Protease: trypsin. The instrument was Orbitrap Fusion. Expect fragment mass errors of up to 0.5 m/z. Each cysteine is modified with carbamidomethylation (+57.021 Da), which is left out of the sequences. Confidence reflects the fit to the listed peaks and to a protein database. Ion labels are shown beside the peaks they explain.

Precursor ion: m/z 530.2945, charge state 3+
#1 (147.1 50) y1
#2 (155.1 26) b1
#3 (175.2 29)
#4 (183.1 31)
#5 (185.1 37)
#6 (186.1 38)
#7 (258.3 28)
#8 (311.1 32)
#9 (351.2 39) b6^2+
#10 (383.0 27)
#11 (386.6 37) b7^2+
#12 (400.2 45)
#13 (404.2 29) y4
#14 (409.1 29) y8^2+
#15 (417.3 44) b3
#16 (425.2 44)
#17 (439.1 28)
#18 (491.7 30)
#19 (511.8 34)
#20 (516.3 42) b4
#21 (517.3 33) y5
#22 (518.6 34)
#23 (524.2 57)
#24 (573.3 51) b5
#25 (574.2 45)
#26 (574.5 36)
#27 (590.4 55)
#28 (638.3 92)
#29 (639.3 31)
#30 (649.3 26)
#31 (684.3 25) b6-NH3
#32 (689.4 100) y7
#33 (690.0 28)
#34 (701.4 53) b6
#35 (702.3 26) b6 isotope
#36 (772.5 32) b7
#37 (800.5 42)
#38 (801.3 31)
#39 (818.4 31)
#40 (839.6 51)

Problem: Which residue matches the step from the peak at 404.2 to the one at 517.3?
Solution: With a residue mass of 113.1, leucine or isoleucine (L/I) matches the gap of 113.1.

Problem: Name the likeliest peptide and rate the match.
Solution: [Delta:H(2)C(2)]-KVYVGQAQDGISAVK
Probability: 85%

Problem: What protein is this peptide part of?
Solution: PYK10-binding protein 1 (PBP1, O04314), residues 176 to 190 (other genes whose proteins hold it: 5).

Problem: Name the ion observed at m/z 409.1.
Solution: Ion: y8^2+. m/z: 409.1. Corresponds to the last 8 residues (QDGISAVK), charge 2+.

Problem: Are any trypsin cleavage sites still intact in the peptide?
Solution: 1, namely after K1.